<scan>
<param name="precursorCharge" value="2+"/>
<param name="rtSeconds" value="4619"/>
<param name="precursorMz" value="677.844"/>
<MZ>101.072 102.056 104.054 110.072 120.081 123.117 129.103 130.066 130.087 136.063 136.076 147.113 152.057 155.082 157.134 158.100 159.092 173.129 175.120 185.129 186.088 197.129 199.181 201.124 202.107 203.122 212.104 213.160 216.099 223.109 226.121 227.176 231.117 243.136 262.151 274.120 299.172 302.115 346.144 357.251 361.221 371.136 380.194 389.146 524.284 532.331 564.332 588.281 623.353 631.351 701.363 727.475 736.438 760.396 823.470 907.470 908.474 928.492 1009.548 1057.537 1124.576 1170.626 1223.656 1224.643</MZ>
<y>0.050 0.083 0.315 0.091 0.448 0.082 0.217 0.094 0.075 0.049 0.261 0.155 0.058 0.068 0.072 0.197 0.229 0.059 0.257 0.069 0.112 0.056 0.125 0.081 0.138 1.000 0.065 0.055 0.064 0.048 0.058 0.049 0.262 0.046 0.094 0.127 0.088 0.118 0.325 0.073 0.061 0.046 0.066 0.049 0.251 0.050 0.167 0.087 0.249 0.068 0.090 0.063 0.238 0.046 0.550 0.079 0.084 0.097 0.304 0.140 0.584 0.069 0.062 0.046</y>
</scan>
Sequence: MVDWSLVYVSR
Confidence in the match: very strong, 99%
Chemical formula: C62H95N15O17S
Monoisotopic mass: 1353.6751 Da
Fragment annotation:
m/z 175.120: y1
m/z 262.151: y2
m/z 361.221: y3
m/z 524.284: y4
m/z 623.353: y5
m/z 736.438: y6
m/z 823.470: y7
m/z 1009.548: y8
m/z 1124.576: y9
m/z 1223.656: y10
m/z 231.117: b2
m/z 346.144: b3
m/z 203.122: a2
m/z 173.129: int(SL-CO)
m/z 201.124: int(SL)
m/z 213.160: int(LV)
m/z 274.120: int(WS)
m/z 302.115: int(DW)
m/z 371.136: int(DWS-H2O)
m/z 389.146: int(DWS)
m/z 104.054: immonium M
m/z 136.076: immonium Y
m/z 159.092: immonium W

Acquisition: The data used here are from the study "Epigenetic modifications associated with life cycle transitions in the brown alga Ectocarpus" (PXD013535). The sample material stems from Ectocarpus siliculosus. Recorded for this sample: strain: Ec32; material: histones from isolated nuclei; extract: acid-extracted histones, SDS-PAGE gel band, protease digest. The proteins had been digested by trypsin. Fragmentation: HCD; instrument: Q Exactive HF-X.